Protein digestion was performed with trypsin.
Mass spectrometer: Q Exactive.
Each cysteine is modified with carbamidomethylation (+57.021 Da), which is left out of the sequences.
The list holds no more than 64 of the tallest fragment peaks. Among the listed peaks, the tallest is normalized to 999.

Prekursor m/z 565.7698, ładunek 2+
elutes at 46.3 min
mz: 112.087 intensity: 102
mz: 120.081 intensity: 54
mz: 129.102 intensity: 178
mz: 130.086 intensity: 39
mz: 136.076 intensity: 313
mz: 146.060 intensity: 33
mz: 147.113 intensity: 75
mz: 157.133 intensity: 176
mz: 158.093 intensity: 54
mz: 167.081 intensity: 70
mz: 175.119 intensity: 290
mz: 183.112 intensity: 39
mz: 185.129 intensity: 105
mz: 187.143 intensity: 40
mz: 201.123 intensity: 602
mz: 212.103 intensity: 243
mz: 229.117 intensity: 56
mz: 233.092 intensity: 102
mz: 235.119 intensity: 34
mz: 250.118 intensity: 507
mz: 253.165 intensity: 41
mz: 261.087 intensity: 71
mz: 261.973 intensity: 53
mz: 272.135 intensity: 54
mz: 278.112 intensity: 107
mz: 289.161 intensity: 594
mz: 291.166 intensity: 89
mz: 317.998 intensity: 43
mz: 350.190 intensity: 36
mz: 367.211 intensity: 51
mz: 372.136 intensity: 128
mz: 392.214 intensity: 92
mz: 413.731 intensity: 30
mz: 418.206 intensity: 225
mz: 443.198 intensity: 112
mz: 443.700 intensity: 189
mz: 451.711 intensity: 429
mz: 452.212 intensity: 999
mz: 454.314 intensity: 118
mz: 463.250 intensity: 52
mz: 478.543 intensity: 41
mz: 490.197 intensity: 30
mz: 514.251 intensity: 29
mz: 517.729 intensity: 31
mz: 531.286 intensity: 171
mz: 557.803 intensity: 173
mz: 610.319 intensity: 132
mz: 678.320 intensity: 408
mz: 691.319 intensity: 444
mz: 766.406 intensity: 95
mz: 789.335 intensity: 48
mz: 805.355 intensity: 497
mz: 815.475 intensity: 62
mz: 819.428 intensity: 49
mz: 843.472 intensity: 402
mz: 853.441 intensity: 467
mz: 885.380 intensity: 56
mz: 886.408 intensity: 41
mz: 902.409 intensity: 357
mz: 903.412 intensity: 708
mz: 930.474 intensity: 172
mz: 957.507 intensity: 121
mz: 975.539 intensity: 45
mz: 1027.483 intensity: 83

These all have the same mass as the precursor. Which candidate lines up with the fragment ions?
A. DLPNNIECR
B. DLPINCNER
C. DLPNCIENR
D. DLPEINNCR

Choose C, DLPNCIENR. Matched b and y ions: 6 for A, 6 for B, 9 for C and 5 for D.

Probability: 90%
Peak identities:
- imm. R-NH3, 112.087
- y1-NH3, 158.093
- y1, 175.119
- a2, 201.123
- b2, 229.117
- y2-NH3, 272.135
- y2, 289.161
- PNC internal, 372.136
- y3, 418.206
- y7-NH3++, 443.198
- y7++, 451.711
- y4, 531.286
- y5, 691.319
- y6, 805.355
- y7-NH3, 885.380
- y7, 902.409
Probably mixed in: NYSGVFATSGK, charge 2, m/z 565.78; its peaks: y1 147.113, b2 278.112, y3 291.166, y4 392.214, y5 463.250, y6 610.319, y8 766.406, y9 853.441